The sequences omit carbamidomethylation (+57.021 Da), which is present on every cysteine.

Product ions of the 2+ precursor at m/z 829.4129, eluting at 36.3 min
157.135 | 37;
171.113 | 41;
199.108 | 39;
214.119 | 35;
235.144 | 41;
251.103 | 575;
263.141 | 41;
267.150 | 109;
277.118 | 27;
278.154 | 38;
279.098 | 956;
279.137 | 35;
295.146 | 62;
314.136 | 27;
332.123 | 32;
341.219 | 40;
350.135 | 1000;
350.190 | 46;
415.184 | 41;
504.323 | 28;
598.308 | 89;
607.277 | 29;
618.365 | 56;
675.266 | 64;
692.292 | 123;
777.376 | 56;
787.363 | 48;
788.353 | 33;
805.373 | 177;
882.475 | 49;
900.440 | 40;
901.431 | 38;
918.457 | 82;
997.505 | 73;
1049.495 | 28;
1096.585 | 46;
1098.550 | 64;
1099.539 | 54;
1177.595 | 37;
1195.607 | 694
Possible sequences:
1. DYAIPTDTYNILMK: 99%
Modifications: none; Chemical formula: C75H116N16O24S; Calculated mass: 1656.8069 Da; Explained intensity: 78%; Bond coverage: 9 of 13; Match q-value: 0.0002; Measured neutral mass: 1656.811 Da
Fragment matches: 278.154 y2, 504.323 y4, 618.365 y5, 882.475 y7, 997.505 y8, 1098.550 y9, 1195.607 y10, 598.308 y10++, 279.098 b2, 350.135 b3, 1177.595 y10-H2O, 332.123 b3-H2O, 251.103 a2, 171.113 internal-PT-CO, 199.108 internal-PT, 314.136 internal-PTD, 341.219 internal-NIL, 415.184 internal-PTDT, 692.292 internal-PTDTYN

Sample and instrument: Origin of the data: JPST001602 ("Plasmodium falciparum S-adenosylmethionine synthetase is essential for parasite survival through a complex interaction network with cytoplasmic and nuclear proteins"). Digestion enzyme: trypsin. MS/MS fragmentation: HCD.